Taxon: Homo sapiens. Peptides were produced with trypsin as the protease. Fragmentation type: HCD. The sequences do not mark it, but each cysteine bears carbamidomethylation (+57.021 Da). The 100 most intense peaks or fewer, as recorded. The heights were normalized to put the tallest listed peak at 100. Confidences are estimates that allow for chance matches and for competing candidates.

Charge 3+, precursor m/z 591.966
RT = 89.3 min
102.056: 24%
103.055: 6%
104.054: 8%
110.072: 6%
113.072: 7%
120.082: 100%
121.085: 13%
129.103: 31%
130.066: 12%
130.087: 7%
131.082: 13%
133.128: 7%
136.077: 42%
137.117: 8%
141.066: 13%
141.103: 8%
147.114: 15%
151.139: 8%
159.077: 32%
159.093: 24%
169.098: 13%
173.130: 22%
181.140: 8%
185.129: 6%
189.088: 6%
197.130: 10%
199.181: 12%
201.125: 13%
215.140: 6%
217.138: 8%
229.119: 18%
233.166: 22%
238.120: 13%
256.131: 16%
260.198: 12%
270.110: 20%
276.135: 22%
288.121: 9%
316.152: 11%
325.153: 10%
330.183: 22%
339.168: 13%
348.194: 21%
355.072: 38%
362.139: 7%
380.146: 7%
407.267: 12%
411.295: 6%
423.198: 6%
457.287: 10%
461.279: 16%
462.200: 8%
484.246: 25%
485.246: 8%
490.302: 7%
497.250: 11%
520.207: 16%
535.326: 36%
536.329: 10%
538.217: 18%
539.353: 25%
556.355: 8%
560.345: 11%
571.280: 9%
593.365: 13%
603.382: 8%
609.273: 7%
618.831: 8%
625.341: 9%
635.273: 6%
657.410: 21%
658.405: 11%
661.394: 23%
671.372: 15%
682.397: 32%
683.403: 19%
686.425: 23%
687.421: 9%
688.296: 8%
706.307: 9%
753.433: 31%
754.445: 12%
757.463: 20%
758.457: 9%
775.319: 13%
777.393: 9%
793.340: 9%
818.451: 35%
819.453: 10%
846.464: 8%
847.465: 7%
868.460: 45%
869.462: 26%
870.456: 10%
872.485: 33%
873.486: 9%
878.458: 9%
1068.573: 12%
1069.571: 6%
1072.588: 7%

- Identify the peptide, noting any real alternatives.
  ASEYSPASLDAFGAFLK
Confidence: very strong, 99%
Alternatives: none close

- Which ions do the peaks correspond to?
  147.114 = y1, 260.198 = y2, 407.267 = y3, 535.326 = y5, 682.397 = y6, 753.433 = y7, 868.460 = y8, 1068.573 = y10, 618.831 = y12^2+, 159.077 = b2, 288.121 = b3, 538.217 = b5, 635.273 = b6, 706.307 = b7, 793.340 = b8, 129.103 = y1-H2O, 130.087 = y1-NH3, 461.279 = y4-NH3, 141.066 = b2-H2O, 270.110 = b3-H2O, 520.207 = b5-H2O, 688.296 = b7-H2O, 131.082 = a2, 238.120 = internal SPA-H2O, 256.131 = internal SPA, 276.135 = internal AFG, 316.152 = internal SLD, 362.139 = internal SEY-H2O, 380.146 = internal SEY, 484.246 = internal PASLD, 102.056 = imm(E), 120.082 = imm(F), 136.077 = imm(Y), 121.085 = imm(F) isotope, 485.246 = internal PASLD isotope, 536.329 = y5 isotope, 683.403 = y6 isotope, 869.462 = y8 isotope, 1069.571 = y10 isotope

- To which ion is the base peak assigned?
  The signal at m/z 120.082 is annotated imm(F): the immonium ion of phenylalanine.